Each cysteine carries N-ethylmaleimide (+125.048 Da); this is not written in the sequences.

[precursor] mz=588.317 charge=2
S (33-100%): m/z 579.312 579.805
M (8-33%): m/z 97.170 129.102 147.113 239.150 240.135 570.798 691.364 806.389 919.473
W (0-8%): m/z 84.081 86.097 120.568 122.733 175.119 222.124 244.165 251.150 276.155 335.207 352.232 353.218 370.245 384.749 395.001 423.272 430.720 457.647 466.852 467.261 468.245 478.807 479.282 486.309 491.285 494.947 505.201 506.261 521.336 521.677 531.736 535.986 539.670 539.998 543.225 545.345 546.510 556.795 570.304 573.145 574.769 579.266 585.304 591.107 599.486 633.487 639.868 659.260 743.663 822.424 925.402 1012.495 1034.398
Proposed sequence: QKLDAEKSEK
Posterior probability: 99%
Chemical formula: C49H86N14O19 | Monoisotopic mass: 1174.6194 Da | Backbone bonds with an ion: 6 of 9 | Protein: Aluminum tubes, isoform G (alt, Q960Y8) | Residues: 758-767 | Precursor neutral mass: 1174.619 Da
Explained peaks: 84.081 imm. K-NH3, 86.097 imm. L/I, 129.102 y1-H2O, 147.113 y1, 239.150 b2-H2O, 240.135 b2-NH3, 276.155 y2, 352.232 b3-H2O, 353.218 b3-NH3, 370.245 b3, 467.261 b4-H2O, 468.245 b4-NH3, 491.285 y4, 506.261 b9-H2O²⁺, 579.312 p-H2O²⁺, 579.805 p-NH3²⁺, 691.364 y6, 806.389 y7, 919.473 y8, 1012.495 b9-NH3

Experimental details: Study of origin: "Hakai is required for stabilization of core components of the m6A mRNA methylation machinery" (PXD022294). This sample is of Drosophila melanogaster origin. Protein digestion was performed with trypsin. Tandem mass spectra were obtained on Q Exactive Plus by means of HCD fragmentation.